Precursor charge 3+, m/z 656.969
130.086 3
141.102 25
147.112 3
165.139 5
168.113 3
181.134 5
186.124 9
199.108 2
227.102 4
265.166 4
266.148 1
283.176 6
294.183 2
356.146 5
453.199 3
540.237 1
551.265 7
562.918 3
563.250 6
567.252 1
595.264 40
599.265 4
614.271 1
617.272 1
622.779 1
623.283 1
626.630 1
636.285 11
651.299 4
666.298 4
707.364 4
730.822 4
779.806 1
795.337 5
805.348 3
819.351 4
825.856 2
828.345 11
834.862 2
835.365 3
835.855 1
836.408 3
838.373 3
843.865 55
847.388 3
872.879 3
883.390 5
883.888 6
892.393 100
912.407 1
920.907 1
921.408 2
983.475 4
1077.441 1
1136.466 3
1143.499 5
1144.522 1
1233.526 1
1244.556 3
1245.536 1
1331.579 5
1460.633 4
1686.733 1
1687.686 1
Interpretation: (+57.02)-KPPEESTC(+57.02)FERPC(+57.02)FK, 0.50; or K(+57.02)PPEESTC(+57.02)FERPC(+57.02)FK, 0.40
Source protein: ADAMTS-like protein 2 (Adamtsl2, Q7TSK7)
Peak assignments under the best match: y1-NH3 (130.086), y1 (147.112), b1 (186.124), internal-PE-CO (199.108), internal-PE (227.102), b2-H2O (265.166), b2-NH3 (266.148), b2 (283.176), y2 (294.183), internal-PEE (356.146), internal-PPEE (453.199), y4 (551.265), y8-H2O^2 (563.250), b9^2 (567.252), y14^3 (595.264), y9-NH3^2 (614.271), y9^2 (622.779), y9^2 isotope (623.283), precursor-NH3^3 (651.299), y10^2 (666.298), y5 (707.364), y11^2 (730.822), y12^2 (795.337), y13-H2O^2 (834.862), y6 (836.408), b13^2 (838.373), y13^2 (843.865), y14-H2O^2 (883.390), y14-NH3^2 (883.888), y14^2 (892.393), y7 (983.475), y8 (1143.499), y9 (1244.556), y10 (1331.579), y11 (1460.633), y13 (1686.733)

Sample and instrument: The sample originates from Mus musculus. Recorded for this sample: strain: HEK293T (expression host); material: purified recombinant ADAMTSL2-Myc-6xHis protein. Peptides were generated by digestion with trypsin. Instrument: Q Exactive; fragmentation: HCD.